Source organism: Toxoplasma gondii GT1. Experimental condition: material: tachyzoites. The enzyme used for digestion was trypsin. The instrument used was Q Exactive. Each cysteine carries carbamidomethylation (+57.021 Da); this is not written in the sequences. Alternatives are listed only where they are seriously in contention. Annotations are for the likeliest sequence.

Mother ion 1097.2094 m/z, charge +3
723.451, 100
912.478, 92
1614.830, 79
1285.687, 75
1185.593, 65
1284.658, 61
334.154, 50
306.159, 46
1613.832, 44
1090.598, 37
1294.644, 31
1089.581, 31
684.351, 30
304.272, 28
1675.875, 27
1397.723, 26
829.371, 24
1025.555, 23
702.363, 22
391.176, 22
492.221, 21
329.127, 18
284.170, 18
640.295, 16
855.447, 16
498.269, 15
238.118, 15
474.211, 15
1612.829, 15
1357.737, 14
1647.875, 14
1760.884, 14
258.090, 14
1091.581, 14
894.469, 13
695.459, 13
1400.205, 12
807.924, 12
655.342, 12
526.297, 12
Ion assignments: 284.170 [y2 +HK], 526.297 [y4 +EL], 655.342 [y5 +E], 855.447 [y7 +SL], 912.478 [y8 +G], 1025.555 [y9 +I], 1185.593 [y10 +C], 1284.658 [y11 +V], 1397.723 [y12 +I], 1612.829 [y14 +SQ], 1294.644 [y22²⁺], 334.154 [b2 +FW], 391.176 [b3 +G], 492.221 [b4 +T], 702.363 [b6 +PI], 894.469 [y8-H2O], 474.211 [b4-H2O], 684.351 [b6-H2O], 306.159 [a2], 498.269 [internal PLWT]
Candidate: FWGTPIPLWTSEDFSQIVCIGSLEELHK
ID confidence: 0.99
PTMs: only the fixed ones; Formula: C153H225N35O44S; Calculated mass: 3288.6165 Da; Error: -3.1 ppm; Explained intensity: 50%; Bond coverage: 14 of 27; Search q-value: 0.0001; Protein: isoleucine--tRNA ligase (TGGT1_207640, S7UJP0); Position in protein: 626-653